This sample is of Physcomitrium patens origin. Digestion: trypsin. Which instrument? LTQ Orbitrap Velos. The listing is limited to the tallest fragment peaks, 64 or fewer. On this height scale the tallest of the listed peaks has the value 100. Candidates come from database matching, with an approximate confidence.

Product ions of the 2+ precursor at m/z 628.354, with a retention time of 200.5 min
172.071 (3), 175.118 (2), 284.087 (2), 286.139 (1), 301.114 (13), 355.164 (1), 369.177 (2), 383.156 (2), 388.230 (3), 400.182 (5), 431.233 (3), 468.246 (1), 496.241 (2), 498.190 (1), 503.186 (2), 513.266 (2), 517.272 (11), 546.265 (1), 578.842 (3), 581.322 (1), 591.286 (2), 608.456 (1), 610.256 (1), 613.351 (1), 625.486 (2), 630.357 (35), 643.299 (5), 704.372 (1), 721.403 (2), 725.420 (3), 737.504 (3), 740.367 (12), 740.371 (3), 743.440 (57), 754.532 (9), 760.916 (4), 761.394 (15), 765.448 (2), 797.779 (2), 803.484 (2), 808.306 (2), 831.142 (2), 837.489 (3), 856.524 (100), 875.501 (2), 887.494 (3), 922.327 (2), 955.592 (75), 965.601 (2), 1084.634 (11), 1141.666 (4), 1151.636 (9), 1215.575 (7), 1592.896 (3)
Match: NGEVLLLENVR
Confidence in the match: 99%
Modifications: none; Elemental formula: C54H94N16O18; Theoretical neutral mass: 1254.6932 Da; Matched intensity: 74%; Bond coverage: 9 of 10; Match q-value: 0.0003; Protein match: Phosphoglycerate kinase (LOC112281452, A9TC11); Position in protein: 186-196; Protein's organism: Physcomitrium patens
Annotation:
y1+: 175.12
y3+: 388.23
y4+: 517.27
y5+: 630.36
y6+: 743.44
y7+: 856.52
y8+: 955.59
y9+: 1084.63
y10+: 1141.67
b2+: 172.07
b3+: 301.11
b4+: 400.18
b5+: 513.27
b3-NH3+: 284.09
b4-NH3+: 383.16
b5-NH3+: 496.24
GEV internal: 286.14